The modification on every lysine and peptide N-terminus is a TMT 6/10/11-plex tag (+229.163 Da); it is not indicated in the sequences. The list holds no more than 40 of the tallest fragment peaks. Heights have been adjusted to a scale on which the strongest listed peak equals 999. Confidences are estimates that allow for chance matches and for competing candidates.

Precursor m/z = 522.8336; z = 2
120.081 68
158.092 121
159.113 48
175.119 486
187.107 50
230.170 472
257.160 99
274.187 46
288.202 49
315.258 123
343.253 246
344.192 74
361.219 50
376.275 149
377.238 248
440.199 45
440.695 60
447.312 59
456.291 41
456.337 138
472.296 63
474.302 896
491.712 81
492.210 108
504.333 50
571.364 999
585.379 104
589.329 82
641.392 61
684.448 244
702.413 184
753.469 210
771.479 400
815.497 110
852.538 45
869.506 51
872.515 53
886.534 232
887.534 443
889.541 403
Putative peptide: LIDISVR
Match confidence: almost certain, 99%
Elemental formula: C44[13C]4H86N11[15N]O13
Calculated mass: 1043.6542 Da
Share of listed intensity explained: 67%
Source protein: Nuclear pore complex protein Nup133 (Nup133, Q9VCW3)
Position in protein: 828-834
Protein's organism: Drosophila melanogaster
Observed mass: 1043.653 Da
Residues the ladder does not order: none
Peak assignments:
158.092: y1-17
159.113: int(SV-28)
175.119: y1
187.107: int(SV)
230.170: whole tag
257.160: y2-17
274.187: y2
315.258: a1
343.253: b1
344.192: y3-17
361.219: y3
456.291: y4-18
456.337: b2
474.302: y4
571.364: b3
589.329: y5
684.448: b4
702.413: y6
753.469: b5-18
771.479: b5
852.538: b6-18

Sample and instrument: Origin (species): Drosophila melanogaster. Sample conditions: run type: fraction series; strain: w1118; material: thorax (skeletal muscle), male; mixed conditions: age 1 week and 8 weeks; fraction: 4. The protease here was trypsin. The measurements used Orbitrap Fusion as the mass spectrometer and HCD for fragmentation.